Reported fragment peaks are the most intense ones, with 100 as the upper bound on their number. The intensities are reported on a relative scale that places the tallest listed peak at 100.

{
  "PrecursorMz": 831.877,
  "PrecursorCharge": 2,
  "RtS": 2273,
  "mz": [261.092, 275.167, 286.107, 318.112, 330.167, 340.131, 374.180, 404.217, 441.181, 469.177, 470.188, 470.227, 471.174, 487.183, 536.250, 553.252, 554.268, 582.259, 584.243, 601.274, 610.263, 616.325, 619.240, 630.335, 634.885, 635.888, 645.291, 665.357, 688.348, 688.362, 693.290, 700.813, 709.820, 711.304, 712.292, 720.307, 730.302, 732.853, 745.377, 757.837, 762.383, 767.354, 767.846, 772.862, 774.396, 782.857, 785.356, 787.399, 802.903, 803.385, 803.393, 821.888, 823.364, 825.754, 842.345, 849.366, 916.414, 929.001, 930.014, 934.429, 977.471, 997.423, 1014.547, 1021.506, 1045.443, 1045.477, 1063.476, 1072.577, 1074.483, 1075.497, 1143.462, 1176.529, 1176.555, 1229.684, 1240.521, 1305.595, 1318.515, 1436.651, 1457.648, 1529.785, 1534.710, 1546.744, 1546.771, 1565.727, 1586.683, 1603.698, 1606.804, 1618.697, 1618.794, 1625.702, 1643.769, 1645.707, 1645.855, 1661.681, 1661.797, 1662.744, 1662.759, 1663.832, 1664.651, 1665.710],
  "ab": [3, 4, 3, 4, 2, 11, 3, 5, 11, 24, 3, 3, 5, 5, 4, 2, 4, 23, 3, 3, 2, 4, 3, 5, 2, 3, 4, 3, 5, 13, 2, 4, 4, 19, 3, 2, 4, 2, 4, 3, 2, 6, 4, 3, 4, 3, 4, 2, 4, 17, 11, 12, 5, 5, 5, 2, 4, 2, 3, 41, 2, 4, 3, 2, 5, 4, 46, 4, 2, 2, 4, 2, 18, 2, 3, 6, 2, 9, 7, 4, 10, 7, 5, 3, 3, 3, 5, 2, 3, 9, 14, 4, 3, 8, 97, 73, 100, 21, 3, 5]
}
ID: EPMELEMDGNIEGAK - near certain
Modifications: none | Formula: C68H111N17O27S2 | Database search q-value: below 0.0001 | Observed mass: 1661.739 Da | Order not shown by the fragments: G9-I11, G13-K15
Interpreted peaks: y3 = 275.167, y4 = 404.217, y7 = 688.362, y8 = 803.393, y9 = 934.429, y10 = 1063.476, y11 = 1176.555, y12 = 1305.595, y13 = 1436.651, y14++ = 767.354, b4 = 487.183, y9-H2O = 916.414, y10-H2O = 1045.477, y13-H2O++ = 709.820, b3-H2O = 340.131, b4-H2O = 469.177, b5-H2O = 582.259, b6-H2O = 711.304, b7-H2O = 842.345, precursor-NH3++ = 823.364, precursor = 1662.744

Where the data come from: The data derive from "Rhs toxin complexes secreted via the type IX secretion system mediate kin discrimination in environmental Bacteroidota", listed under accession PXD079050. In terms of species, the sample is from Chryseobacterium nematophagum. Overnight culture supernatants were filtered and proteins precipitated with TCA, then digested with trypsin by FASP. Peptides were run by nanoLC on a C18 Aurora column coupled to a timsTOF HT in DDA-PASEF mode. Conditions of this sample: material: culture supernatant (secreted proteins); time: overnight culture; extract: TCA precipitation. The digesting enzyme was trypsin. The mass spectrometer was timsTOF HT.